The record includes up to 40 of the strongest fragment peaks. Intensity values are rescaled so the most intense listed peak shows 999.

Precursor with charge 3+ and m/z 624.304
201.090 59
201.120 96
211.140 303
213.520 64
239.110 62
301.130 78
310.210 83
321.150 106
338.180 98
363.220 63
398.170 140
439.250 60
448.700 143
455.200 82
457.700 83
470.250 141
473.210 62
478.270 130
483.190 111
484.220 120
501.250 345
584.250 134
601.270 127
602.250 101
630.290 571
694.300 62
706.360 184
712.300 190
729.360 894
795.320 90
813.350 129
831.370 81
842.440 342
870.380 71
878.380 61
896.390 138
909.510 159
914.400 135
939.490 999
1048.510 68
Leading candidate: EAYHTQTTPLVEYYR - 99%
Formula: C85H123N21O27
Intensity explained: 69%
Bonds covered: 9 of 14
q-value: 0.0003
Protein: Adenylate kinase 2, mitochondrial (Ak2, P29410)
Organism: Rattus norvegicus
Neutral mass: 1869.890 Da
Cleavage: one end was not made by the enzyme
Order taken from the database: E1-A2, Y3-T5, Q6-T7, Y14-R15
Peak labels:
201.090 59 b(2)
201.120 96 ?
211.140 303 ?
213.520 64 ?
239.110 62 ?
301.130 78 int(YH)
310.210 83 int(PLV)
321.150 106 y(2)-NH3
338.180 98 y(2)
363.220 63 ?
398.170 140 ?
439.250 60 ?
448.700 143 ?
455.200 82 ?
457.700 83 b(8)-H2O²⁺
470.250 141 y(7)²⁺
473.210 62 ?
478.270 130 ?
483.190 111 b(4)-H2O
484.220 120 y(3)-NH3
501.250 345 y(3)
584.250 134 b(5)-H2O
601.270 127 ?
602.250 101 b(5)
630.290 571 y(4)
694.300 62 ?
706.360 184 ?
712.300 190 b(6)-H2O
729.360 894 y(5)
795.320 90 ?
813.350 129 b(7)-H2O
831.370 81 b(7)
842.440 342 y(6)
870.380 71 ?
878.380 61 ?
896.390 138 ?
909.510 159 ?
914.400 135 b(8)-H2O
939.490 999 y(7)
1048.510 68 ?

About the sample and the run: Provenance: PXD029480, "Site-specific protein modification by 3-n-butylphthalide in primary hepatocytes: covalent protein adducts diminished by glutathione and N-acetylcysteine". Material from Rattus norvegicus was analysed. For digestion, trypsin was used. Measurements were performed with Q Exactive HF-X as the instrument.